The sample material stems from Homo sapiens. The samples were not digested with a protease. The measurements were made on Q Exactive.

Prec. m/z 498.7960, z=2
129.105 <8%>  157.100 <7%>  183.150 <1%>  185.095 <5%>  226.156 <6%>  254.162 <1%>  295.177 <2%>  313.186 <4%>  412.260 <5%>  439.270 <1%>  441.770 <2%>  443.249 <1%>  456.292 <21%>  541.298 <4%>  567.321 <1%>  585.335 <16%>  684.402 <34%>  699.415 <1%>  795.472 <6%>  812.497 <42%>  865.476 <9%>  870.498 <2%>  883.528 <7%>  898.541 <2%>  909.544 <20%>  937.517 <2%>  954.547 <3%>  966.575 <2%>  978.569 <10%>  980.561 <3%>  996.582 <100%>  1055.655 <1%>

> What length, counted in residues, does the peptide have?
Residue count: 9.

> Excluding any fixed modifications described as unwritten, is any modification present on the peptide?
No.

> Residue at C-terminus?
Leucine or isoleucine, written L/I.

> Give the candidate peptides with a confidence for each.
SPKVEPRAL 99%

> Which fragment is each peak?
| m/z | ion |
|---|---|
| 226.156 | internal-PK |
| 254.162 | internal-PR |
| 295.177 | b3-H2O |
| 313.186 | b3 |
| 412.260 | b4 |
| 439.270 | y4-NH3 |
| 456.292 | y4 |
| 541.298 | b5 |
| 567.321 | y5-H2O |
| 585.335 | y5 |
| 684.402 | y6 |
| 795.472 | y7-NH3 |
| 812.497 | y7 |
| 909.544 | y8 |
| 996.582 | prec |

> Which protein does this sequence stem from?
Calmodulin-binding transcription activator 2 (CAMTA2, O94983), residues 251 to 259.

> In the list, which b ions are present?
b3, b4 and b5.

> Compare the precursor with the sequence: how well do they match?
Taking 498.7955 as the calculated m/z, the error equals +1.1 ppm.